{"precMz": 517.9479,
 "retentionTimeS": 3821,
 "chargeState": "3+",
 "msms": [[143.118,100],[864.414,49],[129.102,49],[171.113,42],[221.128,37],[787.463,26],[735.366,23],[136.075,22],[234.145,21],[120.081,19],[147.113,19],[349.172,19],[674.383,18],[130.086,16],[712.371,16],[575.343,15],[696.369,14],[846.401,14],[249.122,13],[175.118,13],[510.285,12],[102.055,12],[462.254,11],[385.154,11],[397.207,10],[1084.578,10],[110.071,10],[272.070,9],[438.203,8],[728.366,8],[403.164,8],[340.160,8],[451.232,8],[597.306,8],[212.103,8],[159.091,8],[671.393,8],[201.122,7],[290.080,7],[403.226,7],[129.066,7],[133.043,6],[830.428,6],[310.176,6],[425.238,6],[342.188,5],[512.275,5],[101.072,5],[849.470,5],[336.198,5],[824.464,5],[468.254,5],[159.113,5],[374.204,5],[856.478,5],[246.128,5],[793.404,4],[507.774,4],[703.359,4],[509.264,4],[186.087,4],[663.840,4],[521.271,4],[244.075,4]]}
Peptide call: KPNQPYKWISYK
Confidence in the match: 99%
Explained intensity: 28%; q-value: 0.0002; Protein's organism: Mus musculus; Neutral mass: 1550.822 Da; Residues whose order the peaks leave open: N3-Q4, P5-Y6
Assigned peaks: 101.072 -> Imm-Q | 129.102 -> y1-H2O | 130.086 -> y1-NH3 | 136.075 -> Imm-Y | 147.113 -> y1 | 159.091 -> Imm-W | 310.176 -> y2 | 340.160 -> internal-PNQ | 397.207 -> y3 | 451.232 -> b4-NH3 | 468.254 -> b4 | 510.285 -> y4 | 512.275 -> p-NH3 3+ | 663.840 -> y10 2+ | 696.369 -> y5 | 703.359 -> b11 2+ | 712.371 -> y11 2+ | 728.366 -> b6 | 824.464 -> y6 | 856.478 -> b7 | 1084.578 -> y8

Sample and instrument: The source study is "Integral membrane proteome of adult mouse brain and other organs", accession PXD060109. The sample comes from Mus musculus. Conditions of this sample: genotype: wild type; material: intestine; extract: integral membrane fraction (carbonate-extracted); time: adult. The proteins were cleaved with trypsin.